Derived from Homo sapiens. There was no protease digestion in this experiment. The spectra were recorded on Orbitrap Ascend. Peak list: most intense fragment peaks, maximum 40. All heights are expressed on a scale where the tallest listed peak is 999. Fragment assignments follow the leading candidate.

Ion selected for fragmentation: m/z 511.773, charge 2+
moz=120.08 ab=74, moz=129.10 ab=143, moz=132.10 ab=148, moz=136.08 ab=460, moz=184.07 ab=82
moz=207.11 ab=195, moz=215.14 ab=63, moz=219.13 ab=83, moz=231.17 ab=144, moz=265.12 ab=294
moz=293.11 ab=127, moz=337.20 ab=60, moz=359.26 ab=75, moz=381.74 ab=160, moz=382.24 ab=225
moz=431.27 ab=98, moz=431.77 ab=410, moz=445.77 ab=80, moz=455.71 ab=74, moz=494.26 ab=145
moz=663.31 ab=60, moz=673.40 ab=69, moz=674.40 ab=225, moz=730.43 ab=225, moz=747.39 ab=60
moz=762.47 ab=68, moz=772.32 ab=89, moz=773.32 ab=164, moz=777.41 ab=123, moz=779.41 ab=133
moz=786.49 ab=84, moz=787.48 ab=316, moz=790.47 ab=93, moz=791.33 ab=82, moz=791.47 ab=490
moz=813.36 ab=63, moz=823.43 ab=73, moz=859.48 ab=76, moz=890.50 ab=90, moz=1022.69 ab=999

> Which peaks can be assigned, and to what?
132.10 [y1]; 231.17 [y2]; 359.26 [y3]; 730.43 [y6]; 859.48 [y7]; 293.11 [b2]; 265.12 [a2]; 136.08 [imm. Y]

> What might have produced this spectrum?
YEEEIKVL
Confidence: 98%